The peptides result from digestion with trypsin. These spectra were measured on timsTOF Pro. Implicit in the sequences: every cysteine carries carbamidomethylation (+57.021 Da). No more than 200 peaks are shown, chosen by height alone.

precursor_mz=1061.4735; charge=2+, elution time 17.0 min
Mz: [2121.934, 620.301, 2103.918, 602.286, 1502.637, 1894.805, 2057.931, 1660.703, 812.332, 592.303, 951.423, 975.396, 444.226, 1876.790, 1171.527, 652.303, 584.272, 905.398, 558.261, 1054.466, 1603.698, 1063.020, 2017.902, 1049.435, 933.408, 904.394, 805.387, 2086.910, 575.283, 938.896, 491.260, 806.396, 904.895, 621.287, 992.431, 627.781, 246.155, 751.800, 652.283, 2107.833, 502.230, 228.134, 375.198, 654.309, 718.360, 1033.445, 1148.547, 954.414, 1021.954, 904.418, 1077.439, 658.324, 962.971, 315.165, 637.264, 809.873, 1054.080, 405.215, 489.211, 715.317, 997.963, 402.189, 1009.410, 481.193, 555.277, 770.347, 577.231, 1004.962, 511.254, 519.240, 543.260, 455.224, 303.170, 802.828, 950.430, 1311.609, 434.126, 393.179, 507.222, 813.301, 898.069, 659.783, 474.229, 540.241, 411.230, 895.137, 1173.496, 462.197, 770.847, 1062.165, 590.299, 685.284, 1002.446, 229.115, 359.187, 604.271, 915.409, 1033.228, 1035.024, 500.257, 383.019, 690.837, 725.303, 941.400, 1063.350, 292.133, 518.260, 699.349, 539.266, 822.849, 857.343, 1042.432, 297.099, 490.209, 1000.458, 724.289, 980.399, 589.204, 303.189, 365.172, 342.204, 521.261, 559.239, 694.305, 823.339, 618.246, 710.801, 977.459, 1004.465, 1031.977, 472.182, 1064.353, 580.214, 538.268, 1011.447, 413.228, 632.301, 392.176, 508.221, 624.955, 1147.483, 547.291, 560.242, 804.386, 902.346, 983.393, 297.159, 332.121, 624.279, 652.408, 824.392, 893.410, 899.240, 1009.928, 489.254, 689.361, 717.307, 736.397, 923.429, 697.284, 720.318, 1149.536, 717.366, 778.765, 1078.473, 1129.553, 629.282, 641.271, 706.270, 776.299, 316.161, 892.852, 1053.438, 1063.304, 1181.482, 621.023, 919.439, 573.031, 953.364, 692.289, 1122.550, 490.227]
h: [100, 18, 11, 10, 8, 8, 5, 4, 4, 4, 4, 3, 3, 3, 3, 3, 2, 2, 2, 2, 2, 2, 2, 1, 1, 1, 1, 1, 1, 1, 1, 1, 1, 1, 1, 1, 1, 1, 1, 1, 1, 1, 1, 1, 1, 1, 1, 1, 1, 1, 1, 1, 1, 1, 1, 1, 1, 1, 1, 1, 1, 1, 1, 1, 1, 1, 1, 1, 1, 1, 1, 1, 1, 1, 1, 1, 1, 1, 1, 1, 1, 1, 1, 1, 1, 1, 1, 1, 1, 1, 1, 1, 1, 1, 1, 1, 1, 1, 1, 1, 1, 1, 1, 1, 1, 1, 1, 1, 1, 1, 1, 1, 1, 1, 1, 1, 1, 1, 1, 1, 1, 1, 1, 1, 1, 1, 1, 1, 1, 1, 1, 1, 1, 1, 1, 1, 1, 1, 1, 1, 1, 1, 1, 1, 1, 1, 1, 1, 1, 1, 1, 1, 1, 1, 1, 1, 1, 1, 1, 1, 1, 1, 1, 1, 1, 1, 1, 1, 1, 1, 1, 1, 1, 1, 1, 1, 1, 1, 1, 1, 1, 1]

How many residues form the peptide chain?
Length: 18 residues.

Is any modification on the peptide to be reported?
Yes, it carries oxidation on M9.

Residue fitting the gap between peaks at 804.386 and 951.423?
Delta = 147.037; match: methionine (M) with oxidation (residue mass 147.035).

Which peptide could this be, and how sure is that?
NISFGTPSM(+15.99)PVYCNYEAR - almost certain, 99%

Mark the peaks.
2121.934 (p), 620.301 (b6), 602.286 (b6-H2O), 1502.637 (y12), 1894.805 (y16), 1660.703 (y14), 812.332 (y6), 592.303 (a6), 951.423 (b9), 975.396 (y7), 444.226 (b4-H2O), 1876.790 (b16), 1171.527 (y9), 652.303 (y5), 1603.698 (y13), 933.408 (b9-H2O), 904.394 (y15²⁺), 938.896 (y16-H2O²⁺), 904.895 (y15²⁺ iso1), 627.781 (y10-CH4SO²⁺), 246.155 (y2), 502.230 (b5-NH3), 228.134 (b2), 375.198 (y3), 315.165 (b3), 405.215 (internal ISFG), 393.179 (internal SFGT), 659.783 (y10²⁺), 699.349 (b7-H2O), 804.386 (b8), 297.159 (b3-H2O), 923.429 (a9)

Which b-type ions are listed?
b2, b3, b6, b8, b9 and b16.

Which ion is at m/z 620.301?
m/z 620.301 = b6; the first 6 residues (NISFGT), charge 1+.

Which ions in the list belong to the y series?
y2, y3, y5, y6, y7, y9, y10, y12, y13, y14, y15 and y16.

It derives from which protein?
Malonyl CoA-acyl carrier protein transacylase (Amuc_1507, B2UL55), residues 214 to 231.